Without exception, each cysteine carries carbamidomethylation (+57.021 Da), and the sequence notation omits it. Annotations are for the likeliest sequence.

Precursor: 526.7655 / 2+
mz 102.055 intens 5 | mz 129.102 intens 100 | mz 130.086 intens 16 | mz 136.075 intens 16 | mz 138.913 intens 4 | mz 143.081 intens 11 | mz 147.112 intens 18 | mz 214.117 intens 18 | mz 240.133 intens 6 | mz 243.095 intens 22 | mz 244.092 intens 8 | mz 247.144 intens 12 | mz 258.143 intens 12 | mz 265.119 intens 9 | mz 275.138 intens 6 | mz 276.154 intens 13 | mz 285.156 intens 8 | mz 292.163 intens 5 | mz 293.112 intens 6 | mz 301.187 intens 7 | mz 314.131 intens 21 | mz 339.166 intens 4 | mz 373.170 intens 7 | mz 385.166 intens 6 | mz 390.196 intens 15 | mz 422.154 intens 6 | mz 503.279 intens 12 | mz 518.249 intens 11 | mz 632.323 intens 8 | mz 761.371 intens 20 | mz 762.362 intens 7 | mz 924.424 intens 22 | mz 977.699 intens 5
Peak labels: 147.112 is y1 +K, 276.154 is y2 +E, 390.196 is y3 +N, 503.279 is y4 +L, 632.323 is y5 +E, 761.371 is y6 +E, 924.424 is y7 +Y, 292.163 is b2 +KY, 129.102 is y1-H2O, 130.086 is y1-NH3, 258.143 is y2-H2O, 373.170 is y3-NH3, 275.138 is b2-NH3, 518.249 is precursor-NH3²⁺, 244.092 is int NE, 265.119 is int YE-CO, 293.112 is int YE, 422.154 is int YEE, 102.055 is immonium E, 136.075 is immonium Y
Peptide: KYEELNEK
How sure: secure
Modified residues: none
Theoretical neutral mass: 1051.5186 Da
Cleavages seen: 7 of 7
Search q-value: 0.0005
Observed mass: 1051.516 Da

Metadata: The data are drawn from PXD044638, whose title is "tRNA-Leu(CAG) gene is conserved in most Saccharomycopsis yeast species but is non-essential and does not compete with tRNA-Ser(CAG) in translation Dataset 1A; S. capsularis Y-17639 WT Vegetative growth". This one is from Saccharomycopsis capsularis. Sample conditions: strain: NRRL Y-17639; genotype: wild type; material: cells; medium: YPD agar; time: vegetative growth, 3 days. Digestion of the proteins employed trypsin. Instrument = Q Exactive; fragmentation = HCD.